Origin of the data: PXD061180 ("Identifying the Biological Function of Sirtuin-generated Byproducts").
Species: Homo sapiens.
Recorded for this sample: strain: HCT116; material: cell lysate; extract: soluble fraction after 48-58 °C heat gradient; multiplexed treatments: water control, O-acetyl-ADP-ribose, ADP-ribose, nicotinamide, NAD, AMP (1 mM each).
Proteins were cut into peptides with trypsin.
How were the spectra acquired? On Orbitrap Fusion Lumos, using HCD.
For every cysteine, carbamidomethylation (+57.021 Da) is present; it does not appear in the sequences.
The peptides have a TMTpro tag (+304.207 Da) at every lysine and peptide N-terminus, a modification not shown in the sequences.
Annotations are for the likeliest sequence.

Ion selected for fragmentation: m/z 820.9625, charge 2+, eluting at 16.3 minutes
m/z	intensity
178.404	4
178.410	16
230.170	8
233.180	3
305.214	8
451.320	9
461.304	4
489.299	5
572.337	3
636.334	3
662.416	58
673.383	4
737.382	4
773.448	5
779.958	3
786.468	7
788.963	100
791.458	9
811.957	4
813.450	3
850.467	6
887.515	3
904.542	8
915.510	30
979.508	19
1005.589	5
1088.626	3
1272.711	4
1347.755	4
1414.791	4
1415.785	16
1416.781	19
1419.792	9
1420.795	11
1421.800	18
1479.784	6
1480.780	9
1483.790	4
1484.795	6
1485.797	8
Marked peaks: y1 +K (451.320); y3 +PN (662.416); y4 +E (791.458); y5 +L (904.542); y6 +T (1005.589); b2 +PS (489.299); b3 +M[Oxidation] (636.334); b4 +T (737.382); b5 +L (850.467); b6 +E (979.508); y4-H2O (773.448); y5-NH3 (887.515); y7-CH4SO (1088.626); b3-CH4SO (572.337); b4-CH4SO (673.383); b5-CH4SO (786.468); b6-CH4SO (915.510); a2 (461.304); parent-CH4SO²⁺ (788.963); parent-H2O²⁺ (811.957); tag ion (305.214)
Ranked matches:
1) PSM[Oxidation]TLEPNK | 99%
Elemental formula: C59[13C]14H123N13[15N]4O22S
Theoretical neutral mass: 1639.9100 Da
Share of listed intensity explained: 65%
Bonds covered: 6 of 8
Source protein: CD276 antigen (CD276, Q5ZPR3)
Organism: Homo sapiens